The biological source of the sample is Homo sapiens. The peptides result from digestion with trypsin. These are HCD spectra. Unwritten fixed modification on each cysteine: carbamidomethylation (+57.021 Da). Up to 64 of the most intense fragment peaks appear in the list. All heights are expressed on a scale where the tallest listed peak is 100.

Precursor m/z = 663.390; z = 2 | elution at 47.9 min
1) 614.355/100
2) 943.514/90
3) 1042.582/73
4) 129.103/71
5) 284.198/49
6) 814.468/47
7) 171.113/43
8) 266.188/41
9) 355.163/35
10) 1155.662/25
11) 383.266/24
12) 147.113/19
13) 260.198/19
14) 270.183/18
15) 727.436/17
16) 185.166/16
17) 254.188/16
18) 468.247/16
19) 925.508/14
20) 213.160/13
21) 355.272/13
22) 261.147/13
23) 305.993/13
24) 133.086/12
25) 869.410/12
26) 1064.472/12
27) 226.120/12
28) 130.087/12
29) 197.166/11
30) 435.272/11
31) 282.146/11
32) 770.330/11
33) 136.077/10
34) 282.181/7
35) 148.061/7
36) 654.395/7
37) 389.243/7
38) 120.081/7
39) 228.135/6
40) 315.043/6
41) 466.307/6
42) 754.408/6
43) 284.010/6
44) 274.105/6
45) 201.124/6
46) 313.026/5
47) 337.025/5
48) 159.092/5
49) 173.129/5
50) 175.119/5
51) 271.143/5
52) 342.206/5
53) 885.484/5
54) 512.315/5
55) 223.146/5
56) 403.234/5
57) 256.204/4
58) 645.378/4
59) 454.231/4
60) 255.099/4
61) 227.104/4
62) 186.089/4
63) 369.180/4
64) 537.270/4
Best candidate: [Acetyl]-KLVESLPQEIK (almost certain)
Molecular formula: C60H104N14O19
Monoisotopic mass: 1324.7602 Da
Observed mass: 1324.765 Da
Matched peaks: {"y1-H2O": 129.103, "y1-NH3": 130.087, "y1": 147.113, "b1": 171.113, "internal-SL-CO": 173.129, "internal-LV-CO": 185.166, "internal-SL": 201.124, "internal-LV": 213.160, "internal-PQ": 226.120, "a2": 256.204, "y2": 260.198, "b2-H2O": 266.188, "b2": 284.198, "internal-LVE": 342.206, "internal-PQE": 355.163, "a3": 355.272, "b3": 383.266, "y3": 389.243, "internal-LPQE": 468.247, "b4": 512.315, "y5": 614.355, "y6": 727.436, "y7": 814.468, "y8-H2O": 925.508, "y8": 943.514, "y9": 1042.582, "y10": 1155.662}